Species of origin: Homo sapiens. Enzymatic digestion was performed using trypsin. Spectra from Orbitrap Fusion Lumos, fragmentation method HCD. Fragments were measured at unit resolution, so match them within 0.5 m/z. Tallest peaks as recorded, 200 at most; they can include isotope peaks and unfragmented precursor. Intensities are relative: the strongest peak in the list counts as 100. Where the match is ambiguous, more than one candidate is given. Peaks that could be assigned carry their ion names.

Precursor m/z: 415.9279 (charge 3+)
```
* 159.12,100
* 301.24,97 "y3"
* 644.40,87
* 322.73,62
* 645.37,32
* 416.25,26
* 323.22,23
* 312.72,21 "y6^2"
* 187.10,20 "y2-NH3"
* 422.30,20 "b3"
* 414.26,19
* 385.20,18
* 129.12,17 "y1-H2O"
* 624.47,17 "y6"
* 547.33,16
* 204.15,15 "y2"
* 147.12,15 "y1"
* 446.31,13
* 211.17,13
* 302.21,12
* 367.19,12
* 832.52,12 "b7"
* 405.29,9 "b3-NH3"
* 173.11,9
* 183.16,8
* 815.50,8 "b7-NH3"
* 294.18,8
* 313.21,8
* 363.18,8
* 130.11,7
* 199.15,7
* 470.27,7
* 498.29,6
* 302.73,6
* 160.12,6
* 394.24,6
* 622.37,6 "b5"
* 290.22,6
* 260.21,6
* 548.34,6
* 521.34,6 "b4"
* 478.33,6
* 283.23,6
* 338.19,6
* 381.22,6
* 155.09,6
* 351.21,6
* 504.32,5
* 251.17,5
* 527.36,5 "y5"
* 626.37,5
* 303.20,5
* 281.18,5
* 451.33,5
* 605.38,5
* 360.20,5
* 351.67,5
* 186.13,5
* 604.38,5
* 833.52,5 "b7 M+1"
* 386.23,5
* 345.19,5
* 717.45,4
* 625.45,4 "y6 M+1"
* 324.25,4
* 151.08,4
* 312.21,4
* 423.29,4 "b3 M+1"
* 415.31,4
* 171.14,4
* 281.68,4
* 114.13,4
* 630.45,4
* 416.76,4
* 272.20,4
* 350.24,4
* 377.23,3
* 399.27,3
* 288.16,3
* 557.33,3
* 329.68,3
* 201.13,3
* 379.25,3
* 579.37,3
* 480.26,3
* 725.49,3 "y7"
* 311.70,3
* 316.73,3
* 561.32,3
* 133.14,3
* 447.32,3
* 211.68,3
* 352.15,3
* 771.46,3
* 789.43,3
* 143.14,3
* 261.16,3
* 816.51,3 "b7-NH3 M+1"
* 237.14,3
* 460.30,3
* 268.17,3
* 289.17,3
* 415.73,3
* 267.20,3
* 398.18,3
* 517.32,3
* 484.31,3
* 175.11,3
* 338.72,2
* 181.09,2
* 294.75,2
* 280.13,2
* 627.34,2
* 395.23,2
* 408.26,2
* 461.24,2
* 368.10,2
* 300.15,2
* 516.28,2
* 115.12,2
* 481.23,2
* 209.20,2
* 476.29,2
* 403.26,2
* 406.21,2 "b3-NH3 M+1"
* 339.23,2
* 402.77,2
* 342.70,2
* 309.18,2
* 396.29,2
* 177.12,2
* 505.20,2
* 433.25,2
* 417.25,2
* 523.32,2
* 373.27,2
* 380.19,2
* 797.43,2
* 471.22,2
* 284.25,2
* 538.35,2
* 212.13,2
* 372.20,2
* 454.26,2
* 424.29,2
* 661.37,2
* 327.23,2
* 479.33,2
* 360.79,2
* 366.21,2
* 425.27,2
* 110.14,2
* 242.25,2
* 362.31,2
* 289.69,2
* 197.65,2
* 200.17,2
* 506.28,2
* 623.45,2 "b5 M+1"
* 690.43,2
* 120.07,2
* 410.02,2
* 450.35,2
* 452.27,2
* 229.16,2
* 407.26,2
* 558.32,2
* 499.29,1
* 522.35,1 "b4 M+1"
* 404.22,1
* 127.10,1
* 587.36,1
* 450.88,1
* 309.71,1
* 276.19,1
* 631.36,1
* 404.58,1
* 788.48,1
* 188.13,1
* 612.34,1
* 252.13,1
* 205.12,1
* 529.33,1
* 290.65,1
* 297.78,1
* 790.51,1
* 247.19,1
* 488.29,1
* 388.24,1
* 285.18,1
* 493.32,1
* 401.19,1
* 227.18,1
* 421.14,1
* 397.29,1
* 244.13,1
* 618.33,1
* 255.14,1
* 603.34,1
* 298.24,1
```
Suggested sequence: (+43.01)-KIHVTPLIPGK
Estimated probability: 90%
PTMs: carbamylation on the N-terminus | Molecular formula: C58H100N16O14 | Monoisotopic mass: 1244.7605 Da | Intensity explained: 24% | Bond coverage: 8 of 10 | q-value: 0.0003 | Protein: Cleavage stimulation factor subunit 2 tau variant (CSTF2T, Q9H0L4) | Location: 194-204 | Measured neutral mass: 1244.762 Da | Residues whose order the peaks leave open: K1-H3